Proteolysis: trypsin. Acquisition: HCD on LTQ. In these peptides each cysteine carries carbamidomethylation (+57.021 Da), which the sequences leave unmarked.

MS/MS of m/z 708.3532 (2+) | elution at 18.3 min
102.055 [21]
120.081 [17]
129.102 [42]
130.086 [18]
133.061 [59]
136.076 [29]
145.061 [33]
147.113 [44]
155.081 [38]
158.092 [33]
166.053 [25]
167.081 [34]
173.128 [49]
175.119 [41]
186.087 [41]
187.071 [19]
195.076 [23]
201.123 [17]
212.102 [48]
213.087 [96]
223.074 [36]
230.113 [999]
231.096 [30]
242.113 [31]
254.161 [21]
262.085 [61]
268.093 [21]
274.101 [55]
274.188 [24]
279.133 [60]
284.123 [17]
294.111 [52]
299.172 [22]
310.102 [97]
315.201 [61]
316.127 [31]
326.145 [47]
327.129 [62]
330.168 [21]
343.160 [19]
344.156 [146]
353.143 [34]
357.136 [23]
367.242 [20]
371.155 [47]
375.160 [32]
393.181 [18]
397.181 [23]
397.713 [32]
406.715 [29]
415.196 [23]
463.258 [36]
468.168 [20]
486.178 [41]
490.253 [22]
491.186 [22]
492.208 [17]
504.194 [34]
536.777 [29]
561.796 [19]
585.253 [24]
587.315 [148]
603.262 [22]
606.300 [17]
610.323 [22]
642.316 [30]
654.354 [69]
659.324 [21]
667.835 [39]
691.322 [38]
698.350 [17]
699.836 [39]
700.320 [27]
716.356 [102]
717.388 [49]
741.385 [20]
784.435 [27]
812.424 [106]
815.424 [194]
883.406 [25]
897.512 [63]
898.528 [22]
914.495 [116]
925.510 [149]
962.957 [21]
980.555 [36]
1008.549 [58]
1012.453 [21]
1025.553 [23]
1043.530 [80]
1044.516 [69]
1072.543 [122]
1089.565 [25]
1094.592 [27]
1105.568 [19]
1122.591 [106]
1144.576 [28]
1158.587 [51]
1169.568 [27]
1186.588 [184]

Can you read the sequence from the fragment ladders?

The precursor's neutral mass is 1414.692 Da, given m/z 708.3532 and charge 2+.

The y ladder begins at 19.018 (water plus a proton) and is read from the C-terminus:
y1 133.061: +114.043 = N
y2 230.113: +97.052 = P
y3 344.156: +114.043 = N
y4 491.186: +147.030 = M(+15.99)
MH+ - last y ion: 924.51 = a gap that this step does not resolve

b series | from N-terminus | start H+ (1.007):
b2 254.161: +253.154 = maybe P + R; order not shown
b3 367.242: +113.081 = L/I
b ion 654.354: +287.112 = maybe T + W; order not shown
b ion 741.385: +87.031 = S
b ion 812.424: +71.039 = A
b ion 925.510: +113.086 = L/I
b ion 1072.543: +147.033 = M(+15.99)
b ion 1186.588: +114.045 = N
From the end of the b ladder to the whole peptide (MH+, less water): 211.10 = maybe N + P; order not shown

Result: <253.154>L<287.112>SALM[+15.9949]NPN, incomplete where a mass is shown. L is written for L/I.

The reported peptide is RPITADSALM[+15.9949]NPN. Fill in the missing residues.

RP accounts for the 253.154 gap (calc. 253.154).
TAD accounts for the 287.112 gap (calc. 287.112).
Peptide mass: 1414.687 Da (calculated).

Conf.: 0.99
Peak labels:
133.061 → y1
230.113 → y2
344.156 → y3
491.186 → y4
254.161 → b2
367.242 → b3
654.354 → b6
741.385 → b7
812.424 → b8
406.715 → b8²⁺
925.510 → b9
463.258 → b9²⁺
1072.543 → b10
536.777 → b10²⁺
1186.588 → b11
642.316 → b12²⁺
212.102 → y2-H2O
213.087 → y2-NH3
326.145 → y3-H2O
327.129 → y3-NH3
698.350 → y7-CH4SO
397.713 → b8-H2O²⁺
1008.549 → b10-CH4SO
1122.591 → b11-CH4SO
1169.568 → b11-NH3
784.435 → a8
897.512 → a9
1158.587 → a11
699.836 → prec-NH3²⁺
187.071 → int AD
262.085 → int M[+15.9949]N
274.101 → int ADS